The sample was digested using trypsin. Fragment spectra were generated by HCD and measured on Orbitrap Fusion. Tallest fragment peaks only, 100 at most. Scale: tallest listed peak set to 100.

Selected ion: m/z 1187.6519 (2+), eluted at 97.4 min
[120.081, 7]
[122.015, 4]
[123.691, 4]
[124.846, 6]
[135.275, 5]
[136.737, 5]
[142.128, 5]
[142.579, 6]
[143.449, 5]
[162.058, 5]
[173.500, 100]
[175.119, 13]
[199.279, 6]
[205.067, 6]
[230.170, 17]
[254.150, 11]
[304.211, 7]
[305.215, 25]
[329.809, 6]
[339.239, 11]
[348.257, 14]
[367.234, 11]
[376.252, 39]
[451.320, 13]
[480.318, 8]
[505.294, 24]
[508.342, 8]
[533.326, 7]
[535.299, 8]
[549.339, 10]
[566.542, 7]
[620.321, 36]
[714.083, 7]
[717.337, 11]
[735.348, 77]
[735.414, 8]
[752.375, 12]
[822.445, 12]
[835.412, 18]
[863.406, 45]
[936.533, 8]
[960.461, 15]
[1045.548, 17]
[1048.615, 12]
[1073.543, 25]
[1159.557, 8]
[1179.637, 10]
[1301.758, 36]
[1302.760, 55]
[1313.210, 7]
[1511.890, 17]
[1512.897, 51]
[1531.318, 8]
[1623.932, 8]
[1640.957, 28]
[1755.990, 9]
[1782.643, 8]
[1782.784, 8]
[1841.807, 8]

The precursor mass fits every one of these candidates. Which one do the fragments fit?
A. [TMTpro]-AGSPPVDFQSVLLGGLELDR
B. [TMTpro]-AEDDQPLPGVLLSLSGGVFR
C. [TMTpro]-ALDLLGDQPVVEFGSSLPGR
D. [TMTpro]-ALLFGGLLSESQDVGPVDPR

Selected: B, [TMTpro]-AEDDQPLPGVLLSLSGGVFR.

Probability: 99%
Identified fragments: b4 = 735.348, y13 isotope = 1302.760, b5 = 863.406, b1 = 376.252, b3 = 620.321, y13 = 1301.758, intact tag = 305.215, b7 = 1073.543, b2 = 505.294, a5 = 835.412, y15 = 1511.890, a7 = 1045.548, b6 = 960.461, a1 = 348.257, y1 = 175.119, y10 = 1048.615, y8 = 822.445, LPGV internal = 367.234, b4-H2O = 717.337, PGV internal = 254.150, y5 = 535.299, PGVLL internal = 480.318, y7 = 735.414, imm F = 120.081